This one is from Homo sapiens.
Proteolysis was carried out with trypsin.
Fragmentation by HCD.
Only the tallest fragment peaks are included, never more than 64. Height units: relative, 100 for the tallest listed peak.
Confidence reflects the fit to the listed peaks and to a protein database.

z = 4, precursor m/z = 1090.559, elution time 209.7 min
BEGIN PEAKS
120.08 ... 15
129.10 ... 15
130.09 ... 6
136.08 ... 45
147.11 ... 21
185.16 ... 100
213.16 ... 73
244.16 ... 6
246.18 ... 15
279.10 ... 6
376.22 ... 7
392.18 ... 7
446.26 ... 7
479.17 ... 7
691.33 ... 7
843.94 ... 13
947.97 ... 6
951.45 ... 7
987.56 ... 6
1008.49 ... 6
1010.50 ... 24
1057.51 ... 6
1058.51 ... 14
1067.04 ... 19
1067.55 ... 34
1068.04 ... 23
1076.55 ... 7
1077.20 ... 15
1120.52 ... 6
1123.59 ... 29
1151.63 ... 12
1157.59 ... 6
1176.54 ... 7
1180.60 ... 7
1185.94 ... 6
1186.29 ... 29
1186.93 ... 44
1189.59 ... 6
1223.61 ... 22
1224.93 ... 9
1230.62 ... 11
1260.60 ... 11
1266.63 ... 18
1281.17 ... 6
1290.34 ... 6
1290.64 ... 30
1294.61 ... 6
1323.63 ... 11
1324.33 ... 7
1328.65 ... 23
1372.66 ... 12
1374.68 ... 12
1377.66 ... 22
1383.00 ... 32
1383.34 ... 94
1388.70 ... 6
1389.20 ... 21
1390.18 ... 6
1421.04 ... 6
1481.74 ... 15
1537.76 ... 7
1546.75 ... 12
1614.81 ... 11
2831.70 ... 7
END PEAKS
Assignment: VLYDAEISQIHQSVTDTNVILSMDNSRNLDLDSIIAEVK
Posterior probability: 90%
PTMs: none
Share of listed intensity explained: 59%
Source protein: Keratin, type II cytoskeletal 2 epidermal (KRT2, P35908)
Protein's organism: Homo sapiens
Observed mass: 4358.207 Da
Order not fixed by the main ion series: V1-L2, S8-I10, H11-Q12, S13-V14, T15-V19, S22-D24, N25-D30, L31-I35, A36-E37
Ion assignments: 129.10 y1-H2O; 130.09 y1-NH3; 136.08 imm. Y; 147.11 y1; 185.16 a2; 213.16 b2; 246.18 y2; 279.10 internal YD; 376.22 b3; 392.18 internal LYD; 446.26 y4; 479.17 internal YDAE; 691.33 b6; 843.94 y15^2; 987.56 y9; 1010.50 y18^2; 1057.51 b19^2; 1067.04 y19^2; 1076.55 y29^3; 1123.59 y20^2; 1185.94 y32^3; 1223.61 y33^3; 1266.63 y34^3; 1290.34 y35^3; 1328.65 y36^3; 1383.00 y37^3; 1383.34 y37^3 13C; 1388.70 y25^2; 1481.74 y27^2